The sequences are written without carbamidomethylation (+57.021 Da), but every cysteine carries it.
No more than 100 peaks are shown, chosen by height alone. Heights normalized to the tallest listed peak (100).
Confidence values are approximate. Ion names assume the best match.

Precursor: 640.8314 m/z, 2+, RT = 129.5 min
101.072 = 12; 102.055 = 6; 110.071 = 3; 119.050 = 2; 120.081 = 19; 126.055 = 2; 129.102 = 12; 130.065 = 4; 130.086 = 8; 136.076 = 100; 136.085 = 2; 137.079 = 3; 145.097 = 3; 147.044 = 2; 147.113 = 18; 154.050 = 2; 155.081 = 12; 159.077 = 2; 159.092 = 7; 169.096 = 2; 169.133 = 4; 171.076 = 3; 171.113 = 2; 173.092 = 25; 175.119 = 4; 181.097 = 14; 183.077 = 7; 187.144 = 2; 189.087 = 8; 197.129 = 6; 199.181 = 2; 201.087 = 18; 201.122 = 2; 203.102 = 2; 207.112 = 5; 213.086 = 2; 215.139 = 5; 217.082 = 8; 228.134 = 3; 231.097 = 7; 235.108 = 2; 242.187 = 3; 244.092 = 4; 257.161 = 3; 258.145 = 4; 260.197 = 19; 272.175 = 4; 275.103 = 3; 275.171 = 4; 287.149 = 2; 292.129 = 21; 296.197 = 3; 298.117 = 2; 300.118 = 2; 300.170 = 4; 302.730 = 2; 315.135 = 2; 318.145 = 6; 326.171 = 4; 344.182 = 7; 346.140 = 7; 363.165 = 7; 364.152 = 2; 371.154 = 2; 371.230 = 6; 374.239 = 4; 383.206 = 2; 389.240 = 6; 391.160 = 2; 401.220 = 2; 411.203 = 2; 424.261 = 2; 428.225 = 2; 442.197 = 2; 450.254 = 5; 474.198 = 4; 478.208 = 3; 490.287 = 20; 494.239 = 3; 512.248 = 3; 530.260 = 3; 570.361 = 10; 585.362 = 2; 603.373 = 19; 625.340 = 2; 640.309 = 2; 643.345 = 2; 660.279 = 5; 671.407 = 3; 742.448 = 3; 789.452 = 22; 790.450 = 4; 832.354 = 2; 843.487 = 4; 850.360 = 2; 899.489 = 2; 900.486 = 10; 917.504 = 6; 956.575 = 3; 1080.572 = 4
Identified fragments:
* 147.113 = y1 +K
* 260.197 = y2 +L
* 389.240 = y3 +E
* 490.287 = y4 +T
* 603.373 = y5 +L
* 789.452 = y6 +W
* 917.504 = y7 +Q
* 1080.572 = y8 +Y
* 201.087 = b2 +EA
* 364.152 = b3 +Y
* 129.102 = y1-H2O
* 130.086 = y1-NH3
* 242.187 = y2-H2O
* 371.230 = y3-H2O
* 585.362 = y5-H2O
* 900.486 = y7-NH3
* 450.254 = y7-H2O++
* 183.077 = b2-H2O
* 346.140 = b3-H2O
* 474.198 = b4-H2O
* 660.279 = b5-H2O
* 102.055 = a1
* 173.092 = a2
* 187.144 = internal LT-CO
* 197.129 = internal LT-H2O
* 203.102 = internal TE-CO
* 207.112 = internal AY-CO
* 213.086 = internal TE-H2O
* 215.139 = internal LT
* 231.097 = internal TE
* 235.108 = internal AY
* 272.175 = internal WL-CO
* 292.129 = internal YQ
* 300.170 = internal WL
* 326.171 = internal LTE-H2O
* 344.182 = internal LTE
* 363.165 = internal AYQ
* 383.206 = internal WLT-H2O
* 401.220 = internal WLT
* 478.208 = internal YQW
* 530.260 = internal WLTE
* 101.072 = imm. Q
* 136.076 = imm. Y
* 159.092 = imm. W
* 137.079 = imm. Y M+1
* 790.450 = y6 M+1
Putative peptide: EAYQWLTELK, very strong, 99%
Modifications: none
Molecular formula: C60H89N13O18
Bonds covered: 8 of 9
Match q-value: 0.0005
Protein match: Delta(5) fatty acid desaturase fat-4 (fat-4, G5EG11)
Protein positions: 57-66
Order not shown by the fragments: E1-A2

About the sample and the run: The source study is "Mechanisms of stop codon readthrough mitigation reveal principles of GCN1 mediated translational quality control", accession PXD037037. The study covers Caenorhabditis elegans and Homo sapiens. Digestion enzyme: trypsin. The measurements used Q Exactive HF as the mass spectrometer and HCD for fragmentation.